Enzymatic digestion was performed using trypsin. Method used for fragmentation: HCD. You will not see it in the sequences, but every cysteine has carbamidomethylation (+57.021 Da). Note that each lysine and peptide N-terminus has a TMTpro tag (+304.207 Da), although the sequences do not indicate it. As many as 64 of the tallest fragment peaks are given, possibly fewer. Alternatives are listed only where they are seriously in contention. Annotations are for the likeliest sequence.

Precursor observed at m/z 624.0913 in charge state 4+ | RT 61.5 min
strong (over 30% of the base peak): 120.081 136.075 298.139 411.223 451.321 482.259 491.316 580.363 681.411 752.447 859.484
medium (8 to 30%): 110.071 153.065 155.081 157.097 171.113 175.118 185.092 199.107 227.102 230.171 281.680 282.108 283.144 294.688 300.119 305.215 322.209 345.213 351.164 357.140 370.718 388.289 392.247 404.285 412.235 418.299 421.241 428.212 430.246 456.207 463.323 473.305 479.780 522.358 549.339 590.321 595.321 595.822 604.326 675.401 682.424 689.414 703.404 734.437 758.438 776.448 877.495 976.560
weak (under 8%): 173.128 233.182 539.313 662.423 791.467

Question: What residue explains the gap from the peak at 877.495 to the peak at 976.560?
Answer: Spacing 99.065 -> valine (V), residue mass 99.068.

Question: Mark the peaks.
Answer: [(120.081, "F immonium"), (136.075, "Y immonium"), (157.097, "int(GV)"), (171.113, "int(VA)"), (185.092, "int(PS)"), (199.107, "int(PT)"), (281.680, "y(2)-H2O^2"), (282.108, "int(PSD-H2O)"), (300.119, "int(PSD)"), (305.215, "cleaved tag"), (357.140, "int(PSDG)"), (392.247, "b(1)"), (451.321, "y(1)"), (456.207, "int(PSDGV)"), (463.323, "a(2)"), (473.305, "b(2)-H2O"), (491.316, "b(2)"), (580.363, "y(2)"), (595.321, "y(9)-H2O^2"), (595.822, "y(9)-H2O^2 isotope"), (604.326, "y(9)^2"), (681.411, "y(3)"), (689.414, "b(4)"), (734.437, "y(4)-H2O"), (752.447, "y(4)"), (758.438, "b(5)-H2O"), (776.448, "b(5)"), (859.484, "b(6)-H2O"), (877.495, "b(6)"), (976.560, "b(7)")]

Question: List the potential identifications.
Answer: SVPTSTVFYPSDGVATEK - 99%

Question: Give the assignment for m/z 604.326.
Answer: m/z: 604.326 | Ion: y(9)^2 | Description: the last 9 residues (PSDGVATEK), charge 2+

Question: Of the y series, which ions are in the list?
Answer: y1, y2, y3, y4 and y9.

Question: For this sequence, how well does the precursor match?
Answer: Computed m/z 624.0897, giving +2.6 ppm error.